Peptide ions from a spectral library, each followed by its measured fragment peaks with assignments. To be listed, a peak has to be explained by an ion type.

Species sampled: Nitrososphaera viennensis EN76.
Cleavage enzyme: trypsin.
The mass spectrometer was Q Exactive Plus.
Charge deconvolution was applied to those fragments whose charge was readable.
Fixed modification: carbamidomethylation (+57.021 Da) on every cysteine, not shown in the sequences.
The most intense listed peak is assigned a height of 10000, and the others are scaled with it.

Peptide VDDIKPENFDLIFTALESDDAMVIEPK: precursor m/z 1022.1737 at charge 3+
215.103; 621 "b2" | 226.155; 1180 "y2-H2O" | 231.113; 2147 "internal-FT-H2O" | 243.134; 1010 "internal-LE" | 244.165; 10000 "y2" | 249.123; 494 "internal-FT"
330.129; 2683 "b3" | 341.145; 569 "internal-PEN" | 355.197; 9463 "y3-H2O" | 373.208; 3708 "y3" | 415.221; 2181 "a4" | 433.244; 344 "internal-IFTA"
443.215; 1960 "b4" | 486.293; 3037 "y4" | 571.305; 795 "b5" | 585.362; 2861 "y5" | 603.241; 1512 "internal-PENFD" | 700.354; 331 "b12²⁺"
700.861; 537 "b12²⁺+i" | 716.408; 404 "y6" | 787.433; 1593 "y7" | 902.468; 1417 "y8" | 1017.493; 3254 "y9" | 1104.526; 9722 "y10"
1173.542; 7725 "b10" | 1215.558; 963 "y11-H2O" | 1233.569; 8896 "y11" | 1286.628; 9541 "b11" | 1328.636; 444 "y12-H2O" | 1346.665; 6934 "y12"
1399.713; 4448 "b12" | 1417.688; 2529 "y13" | 1518.748; 1494 "y14" | 1546.771; 828 "b13" | 1665.822; 991 "y15" | 1718.871; 576 "b15"
Probability: 0.99

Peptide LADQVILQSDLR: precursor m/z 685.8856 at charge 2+
101.071; 558 "immonium Q" | 157.134; 2571 "a2" | 175.119; 885 "y1" | 185.129; 2368 "b2" | 187.071; 193 "internal-AD" | 200.140; 263 "internal-QV-CO"
213.160; 267 "internal-VI" | 228.134; 239 "internal-QV" | 244.093; 3125 "internal-DQ" | 288.203; 4353 "y2" | 300.154; 1213 "b3" | 315.130; 1478 "internal-ADQ"
343.161; 1100 "internal-DQV" | 386.203; 187 "y3-NH3" | 400.220; 269 "a4" | 414.198; 1089 "internal-ADQV" | 428.215; 1809 "b4" | 456.245; 220 "internal-DQVI"
490.262; 1047 "y4" | 499.287; 719 "a5" | 510.259; 242 "b5-NH3" | 527.284; 1642 "b5" | 600.306; 209 "y5-H2O" | 601.293; 220 "y5-NH3"
618.320; 2634 "y5" | 640.365; 151 "b6" | 731.405; 6577 "y6" | 844.489; 10000 "y7" | 943.556; 3677 "y8" | 1054.581; 252 "y9-NH3"
1186.640; 2246 "y10"
Probability: 0.99